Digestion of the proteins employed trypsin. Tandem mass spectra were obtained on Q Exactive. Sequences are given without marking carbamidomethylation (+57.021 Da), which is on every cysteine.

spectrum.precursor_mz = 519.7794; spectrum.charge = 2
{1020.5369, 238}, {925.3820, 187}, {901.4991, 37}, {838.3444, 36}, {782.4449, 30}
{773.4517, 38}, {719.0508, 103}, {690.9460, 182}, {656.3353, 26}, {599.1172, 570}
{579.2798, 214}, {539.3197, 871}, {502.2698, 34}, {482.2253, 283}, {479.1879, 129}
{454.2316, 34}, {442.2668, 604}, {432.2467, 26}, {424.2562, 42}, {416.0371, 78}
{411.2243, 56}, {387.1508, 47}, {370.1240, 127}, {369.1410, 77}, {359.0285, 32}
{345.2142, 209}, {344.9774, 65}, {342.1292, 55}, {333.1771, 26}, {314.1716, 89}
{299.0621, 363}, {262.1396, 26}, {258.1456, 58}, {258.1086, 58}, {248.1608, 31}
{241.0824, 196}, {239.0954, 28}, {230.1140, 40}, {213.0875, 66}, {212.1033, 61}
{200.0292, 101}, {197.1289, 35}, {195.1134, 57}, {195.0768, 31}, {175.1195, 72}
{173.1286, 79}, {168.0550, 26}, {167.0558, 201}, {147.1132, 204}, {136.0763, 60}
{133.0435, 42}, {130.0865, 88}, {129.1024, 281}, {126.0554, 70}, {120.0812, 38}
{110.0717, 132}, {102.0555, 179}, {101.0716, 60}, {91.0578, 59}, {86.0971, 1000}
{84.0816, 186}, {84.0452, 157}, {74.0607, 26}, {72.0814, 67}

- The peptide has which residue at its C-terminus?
  That is lysine (K).

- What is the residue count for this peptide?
  9 residues.

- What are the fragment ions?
  * 147.1132 = y1+ +K
* 248.1608 = y2+ +T
* 345.2142 = y3+ +P
* 442.2668 = y4+ +P
* 539.3197 = y5+ +P
* 258.1086 = b2+ +QE
* 387.1508 = b3+ +E
* 129.1024 = y1-H2O+
* 130.0865 = y1-NH3+
* 424.2562 = y4-H2O+
* 241.0824 = b2-NH3+
* 369.1410 = b3-H2O+
* 370.1240 = b3-NH3+
* 482.2253 = b4-H2O+
* 579.2798 = b5-H2O+
* 101.0716 = a1+
* 230.1140 = a2+
* 195.1134 = PP internal
* 74.0607 = imm T
* 84.0452 = imm E-H2O
* 84.0816 = imm K-NH3
* 86.0971 = imm L/I
* 102.0555 = imm E

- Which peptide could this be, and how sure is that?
  QEELPPPTK (99%)

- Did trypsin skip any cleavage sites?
  None were missed.

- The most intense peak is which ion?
  What appears at m/z 86.0971 is imm L/I, namely the immonium ion of leucine or isoleucine.